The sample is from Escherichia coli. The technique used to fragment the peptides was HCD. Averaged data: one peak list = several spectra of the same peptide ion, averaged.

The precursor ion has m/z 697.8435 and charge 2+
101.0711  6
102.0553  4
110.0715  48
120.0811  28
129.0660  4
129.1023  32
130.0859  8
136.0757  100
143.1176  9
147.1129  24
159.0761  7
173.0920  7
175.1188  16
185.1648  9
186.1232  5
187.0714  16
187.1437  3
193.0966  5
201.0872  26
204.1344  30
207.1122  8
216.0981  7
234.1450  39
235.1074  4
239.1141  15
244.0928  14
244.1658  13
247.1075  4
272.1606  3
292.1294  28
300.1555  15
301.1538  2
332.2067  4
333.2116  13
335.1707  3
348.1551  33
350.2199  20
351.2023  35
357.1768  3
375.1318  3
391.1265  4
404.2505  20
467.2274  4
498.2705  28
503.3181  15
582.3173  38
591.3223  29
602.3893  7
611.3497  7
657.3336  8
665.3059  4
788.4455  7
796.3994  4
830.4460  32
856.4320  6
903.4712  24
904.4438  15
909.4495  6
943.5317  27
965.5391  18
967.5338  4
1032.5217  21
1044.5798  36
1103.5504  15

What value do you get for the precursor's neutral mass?
A neutral mass of 1393.672 Da follows from (m/z − 1.00728) × 2.

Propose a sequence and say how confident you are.
AGYAEDE(cam)VVAVSK
Est. probability: 95%

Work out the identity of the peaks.
immonium Y 136.0757
y2 234.1450
y1-18 129.1023
b3 292.1294
y8 903.4712
y1 147.1129
y9 1032.5217
y4 404.2505
y5 503.3181
y10 1103.5504
y3 333.2116
y1-17 130.0859
y6 602.3893
y7 788.4455
a2 101.0711
immonium E 102.0553
b2 129.0660

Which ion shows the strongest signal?
The peak at m/z 136.0757 is immonium Y: the immonium ion of tyrosine.

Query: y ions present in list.
y1, y2, y3, y4, y5, y6, y7, y8, y9 and y10.